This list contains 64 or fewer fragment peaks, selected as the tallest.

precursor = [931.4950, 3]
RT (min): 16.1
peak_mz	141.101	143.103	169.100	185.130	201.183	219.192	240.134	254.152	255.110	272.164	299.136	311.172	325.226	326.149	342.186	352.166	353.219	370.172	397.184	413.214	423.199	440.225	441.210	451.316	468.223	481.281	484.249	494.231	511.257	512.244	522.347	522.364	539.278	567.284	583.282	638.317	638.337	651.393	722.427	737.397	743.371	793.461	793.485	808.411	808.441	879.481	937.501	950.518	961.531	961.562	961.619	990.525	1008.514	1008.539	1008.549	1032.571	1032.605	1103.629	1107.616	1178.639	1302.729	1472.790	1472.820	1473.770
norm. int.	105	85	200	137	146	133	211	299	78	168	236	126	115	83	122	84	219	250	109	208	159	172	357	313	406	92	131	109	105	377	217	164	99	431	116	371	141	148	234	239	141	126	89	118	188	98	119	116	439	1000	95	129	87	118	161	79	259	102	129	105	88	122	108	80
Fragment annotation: 185.130 b2, 240.134 int. AAP, 254.152 b3-H2O, 272.164 b3, 311.172 int. AAAP, 353.219 b4-H2O, 370.172 int. PSGGA, 451.316 y1, 481.281 y7²⁺, 522.347 y2, 651.393 y3, 722.427 y4, 793.461 y5, 937.501 b12, 961.562 y7, 990.525 b13-H2O, 1008.549 b13, 1032.605 y8, 1103.629 y9, 1107.616 b14, 1178.639 b15, 1302.729 b17-H2O, 1472.790 y14
Match: LASVPAGGGGAVAVAAAPSGGAAAPAAAEAK[iTRAQ8plex] 0.99
Mods: an iTRAQ 8-plex tag on K31 | Error: -18.0 ppm | Cleavages seen: 15 of 30 | Precursor neutral mass: 2791.463 Da | Order taken from the database: L1-A2, V4-V12, P18-A22, P25-A26

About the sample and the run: Origin (species): Arachis hypogaea. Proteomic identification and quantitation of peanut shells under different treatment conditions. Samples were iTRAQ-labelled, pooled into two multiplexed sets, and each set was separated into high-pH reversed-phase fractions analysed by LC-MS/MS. Recorded for this sample: run type: fraction series; material: shell; extract: high-pH reversed-phase peptide fraction; itraq channels: mixed treatment conditions. Peptides were generated by digestion with trypsin. Run on TripleTOF 5600.